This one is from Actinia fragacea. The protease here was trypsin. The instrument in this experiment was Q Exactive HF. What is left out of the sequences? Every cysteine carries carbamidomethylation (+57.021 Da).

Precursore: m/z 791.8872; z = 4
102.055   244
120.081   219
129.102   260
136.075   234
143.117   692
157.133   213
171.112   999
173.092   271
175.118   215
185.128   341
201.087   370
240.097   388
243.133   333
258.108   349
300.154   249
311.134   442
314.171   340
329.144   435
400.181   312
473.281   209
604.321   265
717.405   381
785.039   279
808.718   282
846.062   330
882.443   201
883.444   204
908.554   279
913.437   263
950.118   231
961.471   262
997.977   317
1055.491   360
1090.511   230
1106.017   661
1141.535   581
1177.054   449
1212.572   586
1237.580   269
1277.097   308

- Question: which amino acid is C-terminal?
  Residue: arginine (R).

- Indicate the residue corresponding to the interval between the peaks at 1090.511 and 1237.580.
  It works out to 147.069, which fits phenylalanine (F) (residue mass 147.068).

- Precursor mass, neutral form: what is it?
  The m/z less the proton mass (1.00728), all multiplied by 4, is 3163.520 Da.

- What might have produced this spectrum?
  * VAEQALEAAATDNSGNKEKFEEDLMNIAR: firm

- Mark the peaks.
  E immonium = 102.055, F immonium = 120.081, a2 = 143.117, int(AL-CO) = 157.133, b2 = 171.112, int(AT) = 173.092, y1 = 175.118, int(AL) = 185.128, int(AE) = 201.087, int(EQ-H2O) = 240.097, int(LE) = 243.133, int(EQ) = 258.108, b3 = 300.154, int(AEQ-H2O) = 311.134, int(ALE) = 314.171, int(AEQ) = 329.144, int(AEQA) = 400.181, y4 = 473.281, y5 = 604.321, y6 = 717.405, y21+++ = 785.039, y22+++ = 808.718, b9 = 883.444, y8 = 961.471, y17++ = 997.977, y18++ = 1055.491, y9 = 1090.511, y19++ = 1106.017, y20++ = 1141.535, y21++ = 1177.054, y22++ = 1212.572, y10 = 1237.580, y23++ = 1277.097

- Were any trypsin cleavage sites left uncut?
  Missed cleavage count: 2; located after K17 and K19.